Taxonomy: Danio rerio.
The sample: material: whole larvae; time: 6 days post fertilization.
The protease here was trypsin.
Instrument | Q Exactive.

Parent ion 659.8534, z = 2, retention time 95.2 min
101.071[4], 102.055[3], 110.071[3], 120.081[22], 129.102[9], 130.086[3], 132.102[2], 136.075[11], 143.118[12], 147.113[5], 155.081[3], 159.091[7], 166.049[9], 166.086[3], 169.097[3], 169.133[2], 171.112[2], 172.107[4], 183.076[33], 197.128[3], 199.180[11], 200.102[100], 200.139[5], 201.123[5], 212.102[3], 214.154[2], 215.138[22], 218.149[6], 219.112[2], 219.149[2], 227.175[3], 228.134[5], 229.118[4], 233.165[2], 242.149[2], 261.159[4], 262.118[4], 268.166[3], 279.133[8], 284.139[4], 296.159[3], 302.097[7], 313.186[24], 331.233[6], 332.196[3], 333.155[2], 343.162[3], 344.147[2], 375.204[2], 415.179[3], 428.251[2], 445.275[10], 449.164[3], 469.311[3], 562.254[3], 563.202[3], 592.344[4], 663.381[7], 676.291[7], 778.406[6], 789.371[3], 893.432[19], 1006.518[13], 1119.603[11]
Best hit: AQLIDDAFNLAK
Confidence in the match: 0.99
PTMs: none
Elemental formula: C59H95N15O19
Precursor mass error: -0.5 ppm
Share of listed intensity explained: 73%
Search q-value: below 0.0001
Source protein: Aminopeptidase (anpepb.1, A4FUN4)
Position in protein: 657-668
Interpreted peaks: 101.071 is imm. Q, 120.081 is imm. F, 129.102 is y1-H2O, 130.086 is y1-NH3, 147.113 is y1, 172.107 is a2, 183.076 is b2-NH3, 199.180 is internal LI-CO, 200.102 is b2, 200.139 is y2-H2O, 201.123 is y2-NH3, 214.154 is internal QL-CO, 218.149 is y2, 219.112 is internal AF, 227.175 is internal LI, 228.134 is internal NL, 229.118 is internal ID, 242.149 is internal QL, 262.118 is internal FN, 296.159 is b3-NH3, 302.097 is internal DDA, 313.186 is b3, 331.233 is y3, 332.196 is y6²⁺, 333.155 is internal AFN, 344.147 is internal IDD, 375.204 is internal FNL, 415.179 is internal IDDA, 428.251 is y4-NH3, 445.275 is y4, 449.164 is internal DDAF, 592.344 is y5, 663.381 is y6, 778.406 is y7, 893.432 is y8, 1006.518 is y9, 1119.603 is y10